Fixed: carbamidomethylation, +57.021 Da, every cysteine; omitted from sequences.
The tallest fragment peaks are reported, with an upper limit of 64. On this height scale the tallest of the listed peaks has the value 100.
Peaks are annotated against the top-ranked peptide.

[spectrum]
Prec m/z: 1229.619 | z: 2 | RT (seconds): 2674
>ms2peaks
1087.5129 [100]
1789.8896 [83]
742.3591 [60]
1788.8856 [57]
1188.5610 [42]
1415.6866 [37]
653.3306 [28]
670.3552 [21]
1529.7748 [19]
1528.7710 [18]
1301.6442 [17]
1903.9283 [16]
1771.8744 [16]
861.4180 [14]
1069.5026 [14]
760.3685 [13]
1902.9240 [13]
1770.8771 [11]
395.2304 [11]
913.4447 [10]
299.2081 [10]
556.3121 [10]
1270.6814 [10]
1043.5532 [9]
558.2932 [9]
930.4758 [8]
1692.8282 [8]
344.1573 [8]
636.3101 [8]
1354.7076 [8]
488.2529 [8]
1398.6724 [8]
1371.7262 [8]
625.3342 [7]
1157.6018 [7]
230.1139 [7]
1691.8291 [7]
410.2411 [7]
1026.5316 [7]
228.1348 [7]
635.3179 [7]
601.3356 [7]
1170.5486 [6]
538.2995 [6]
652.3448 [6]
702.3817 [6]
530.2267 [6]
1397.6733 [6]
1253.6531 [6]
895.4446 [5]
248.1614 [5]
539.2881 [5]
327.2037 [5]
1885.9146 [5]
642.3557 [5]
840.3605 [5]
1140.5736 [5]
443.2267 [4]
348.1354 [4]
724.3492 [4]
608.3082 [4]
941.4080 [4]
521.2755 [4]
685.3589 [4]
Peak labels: 1087.5129 [y8+] | 1789.8896 [y14+ iso1] | 742.3591 [y5-H2O+] | 1788.8856 [y14+] | 1188.5610 [y9+] | 1415.6866 [y11+] | 653.3306 [b7-NH3+] | 670.3552 [b7+] | 1529.7748 [y12+ iso1] | 1528.7710 [y12+] | 1301.6442 [y10+] | 1903.9283 [y15+ iso1] | 1771.8744 [y14-NH3+] | 861.4180 [y6+] | 1069.5026 [y8-H2O+] | 760.3685 [y5+] | 1902.9240 [y15+] | 1770.8771 [y14-H2O+] | 395.2304 [y3+] | 913.4447 [b9-NH3+] | 299.2081 [a4+] | 556.3121 [b6+] | 1270.6814 [b12+] | 1043.5532 [b10+] | 558.2932 [y4+] | 930.4758 [b9+] | 1692.8282 [y13+ iso1] | 344.1573 [TQN internal] | 1354.7076 [b13-NH3+] | 488.2529 [NPYL internal] | 1398.6724 [y11-NH3+] | 1371.7262 [b13+] | 1157.6018 [b11+] | 230.1139 [TQ internal] | 1691.8291 [y13+] | 410.2411 [b5-H2O+] | 1026.5316 [b10-NH3+] | 228.1348 [b3+] | 601.3356 [PYLNL internal] | 1170.5486 [y9-H2O+] | 538.2995 [b6-H2O+] | 652.3448 [b7-H2O+] | 702.3817 [PYLNLT internal] | 530.2267 [PETW(+15.99) internal] | 1397.6733 [y11-H2O+] | 1253.6531 [b12-NH3+] | 248.1614 [y2+] | 539.2881 [b6-NH3+] | 327.2037 [b4+] | 1885.9146 [y15-NH3+] | 642.3557 [a7+] | 840.3605 [PETW(+15.99)YF internal] | 1140.5736 [b11-NH3+] | 443.2267 [VTQN internal]
Proposed peptides:
  LGGVTQNPYLNLTPETW(+15.99)YFTK 90%
Elemental formula: C115H168N26O34; Calculated monoisotopic mass: 2457.2216 Da; Backbone bonds with an ion: 15 of 20; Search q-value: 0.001; Protein match: Periplasmic oligopeptide-binding protein (oppA, A0A0D8FXN5); Residues: 606-626; Observed mass: 2457.223 Da

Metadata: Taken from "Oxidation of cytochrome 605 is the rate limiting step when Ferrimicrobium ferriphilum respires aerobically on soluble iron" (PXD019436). The sample material stems from Ferrimicrobium acidiphilum DSM 19497. Sample conditions: strain: DSM 19497; material: cells. Digestion enzyme: trypsin. Spectra were recorded on Orbitrap Fusion using HCD fragmentation.